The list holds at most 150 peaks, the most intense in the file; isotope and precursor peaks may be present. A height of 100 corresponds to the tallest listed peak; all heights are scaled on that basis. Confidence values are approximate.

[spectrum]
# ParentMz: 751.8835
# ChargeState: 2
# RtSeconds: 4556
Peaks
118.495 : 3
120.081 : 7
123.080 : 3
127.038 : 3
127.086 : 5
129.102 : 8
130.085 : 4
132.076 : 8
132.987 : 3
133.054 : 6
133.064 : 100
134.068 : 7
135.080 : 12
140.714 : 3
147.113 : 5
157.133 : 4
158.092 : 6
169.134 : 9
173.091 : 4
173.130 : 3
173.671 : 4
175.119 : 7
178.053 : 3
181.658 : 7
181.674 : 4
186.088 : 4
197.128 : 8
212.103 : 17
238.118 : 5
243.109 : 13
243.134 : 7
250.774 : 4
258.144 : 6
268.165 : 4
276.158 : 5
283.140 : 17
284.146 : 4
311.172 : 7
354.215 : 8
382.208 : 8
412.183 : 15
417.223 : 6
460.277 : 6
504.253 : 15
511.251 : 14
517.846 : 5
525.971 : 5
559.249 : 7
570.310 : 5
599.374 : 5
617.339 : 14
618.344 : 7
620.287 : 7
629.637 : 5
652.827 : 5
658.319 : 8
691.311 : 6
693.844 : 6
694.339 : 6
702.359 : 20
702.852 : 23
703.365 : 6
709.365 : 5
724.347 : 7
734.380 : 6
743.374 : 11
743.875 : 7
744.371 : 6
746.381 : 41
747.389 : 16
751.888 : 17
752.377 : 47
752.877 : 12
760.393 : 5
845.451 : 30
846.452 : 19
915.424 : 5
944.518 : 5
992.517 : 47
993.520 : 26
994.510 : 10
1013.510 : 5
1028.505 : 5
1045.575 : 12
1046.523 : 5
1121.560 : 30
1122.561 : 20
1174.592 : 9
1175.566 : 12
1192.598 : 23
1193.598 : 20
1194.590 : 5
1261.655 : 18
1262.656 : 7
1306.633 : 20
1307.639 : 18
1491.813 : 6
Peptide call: VPNAEFVELSNAGR 99%
Formula: C65H103N19O22; Mass error: -0.0 ppm; Cleavages seen: 11 of 13; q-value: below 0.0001; Observed mass: 1501.752 Da; Residues whose order the peaks leave open: N11-G13
Assigned peaks: 992.517 is y9, 746.381 is y7, 845.451 is y8, 1121.560 is y10, 993.520 is y9 iso1, 1192.598 is y11, 1122.561 is y10 iso1, 1306.633 is y12, 1193.598 is y11 iso1, 702.359 is y13^2, 846.452 is y8 iso1, 1307.639 is y12 iso1, 212.103 is internal PN, 751.888 is parent^2, 283.140 is internal PNA, 747.389 is y7 iso1, 412.183 is internal PNAE, 504.253 is y5, 617.339 is y6, 511.251 is b5, 243.109 is internal NAG, 1175.566 is y11-NH3, 743.374 is parent-NH3^2, 169.134 is a2, 1174.592 is y11-H2O, 354.215 is a4, 382.208 is b4, 658.319 is b6, 197.128 is b2, 743.875 is parent-NH3^2 iso1, 559.249 is internal PNAEF, 311.172 is b3, 175.119 is y1, 618.344 is y6 iso1, 243.134 is internal EL, 120.081 is imm. F, 693.844 is y13-NH3^2, 417.223 is y4, 744.371 is parent-NH3^2 iso2, 158.092 is y1-NH3, 186.088 is internal NA, 284.146 is internal PNA iso1

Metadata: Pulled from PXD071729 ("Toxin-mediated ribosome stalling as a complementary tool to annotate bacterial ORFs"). The sample was taken from Mycobacterium tuberculosis H37Rv. Protein cleavage by trypsin. Recorded on Orbitrap Eclipse.